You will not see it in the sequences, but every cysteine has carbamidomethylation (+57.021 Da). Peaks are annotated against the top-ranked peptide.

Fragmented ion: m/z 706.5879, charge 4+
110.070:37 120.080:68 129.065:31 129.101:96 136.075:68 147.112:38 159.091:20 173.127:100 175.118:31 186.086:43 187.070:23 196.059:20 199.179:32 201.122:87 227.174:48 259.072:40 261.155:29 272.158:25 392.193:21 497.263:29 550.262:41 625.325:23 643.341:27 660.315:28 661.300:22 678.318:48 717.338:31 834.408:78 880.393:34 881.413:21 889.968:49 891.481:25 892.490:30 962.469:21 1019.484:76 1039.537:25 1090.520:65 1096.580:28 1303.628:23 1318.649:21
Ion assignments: imm. H (110.070) | imm. Y (136.075) | y1 (175.118) | int GAG (186.086) | b2-H2O (259.072) | y5 (497.263) | y6 (660.315) | y7 (717.338) | y8 (880.393) | y12 (1318.649)
Shortlist:
* EM[+15.9949]LGQGDPLEQKYPLEVYGYHGAGR	0.90
Elemental formula: C125H187N33O40S | Calculated monoisotopic mass: 2822.3334 Da | Matched intensity: 23% | Residues whose order the peaks leave open: E1-Y13, P14-V17, H21-G24

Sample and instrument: Digestion enzyme: trypsin. These are HCD spectra acquired on Orbitrap Exploris 480.